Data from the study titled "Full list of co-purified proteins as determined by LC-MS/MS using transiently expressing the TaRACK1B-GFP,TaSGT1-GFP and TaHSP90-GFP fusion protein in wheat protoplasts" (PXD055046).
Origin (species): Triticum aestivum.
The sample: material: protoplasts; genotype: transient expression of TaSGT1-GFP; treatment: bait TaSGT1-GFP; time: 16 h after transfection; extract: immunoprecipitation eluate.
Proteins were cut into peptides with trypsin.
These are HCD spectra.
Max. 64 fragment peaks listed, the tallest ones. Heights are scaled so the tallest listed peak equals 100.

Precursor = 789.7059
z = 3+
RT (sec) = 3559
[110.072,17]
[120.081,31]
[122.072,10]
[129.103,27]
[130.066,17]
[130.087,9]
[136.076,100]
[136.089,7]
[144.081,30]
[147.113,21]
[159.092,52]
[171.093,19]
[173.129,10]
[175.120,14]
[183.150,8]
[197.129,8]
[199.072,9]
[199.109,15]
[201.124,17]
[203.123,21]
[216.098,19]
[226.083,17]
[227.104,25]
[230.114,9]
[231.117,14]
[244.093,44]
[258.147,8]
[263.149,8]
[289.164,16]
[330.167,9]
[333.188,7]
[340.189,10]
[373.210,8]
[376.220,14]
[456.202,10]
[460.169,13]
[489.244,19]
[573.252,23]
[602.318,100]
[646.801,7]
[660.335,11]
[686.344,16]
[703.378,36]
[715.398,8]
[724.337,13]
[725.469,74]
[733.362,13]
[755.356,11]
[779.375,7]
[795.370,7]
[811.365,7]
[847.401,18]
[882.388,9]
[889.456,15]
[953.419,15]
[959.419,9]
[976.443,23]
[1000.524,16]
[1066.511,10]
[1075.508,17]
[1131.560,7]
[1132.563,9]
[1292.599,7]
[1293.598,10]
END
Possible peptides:
1) NETDLISLDQYVENMPETQK, 99%
Modifications: none; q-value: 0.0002
Ion assignments: [(147.113, "y1+"), (376.220, "y3+"), (602.318, "y5+"), (733.362, "y6+"), (847.401, "y7+"), (976.443, "y8+"), (1075.508, "y9+"), (244.093, "b2+"), (460.169, "b4+"), (573.252, "b5+"), (686.344, "b6+"), (1292.599, "b11+"), (129.103, "y1-H2O+"), (130.087, "y1-NH3+"), (258.147, "y2-NH3+"), (959.419, "y8-NH3+"), (226.083, "b2-H2O+"), (755.356, "b7-H2O+"), (216.098, "a2+"), (173.129, "int. IS-CO"), (199.109, "int. PE-CO"), (201.124, "int. IS"), (227.104, "int. PE"), (230.114, "int. TQ"), (330.167, "int. TDL"), (136.076, "immonium Y"), (1293.598, "b11+ M+1")]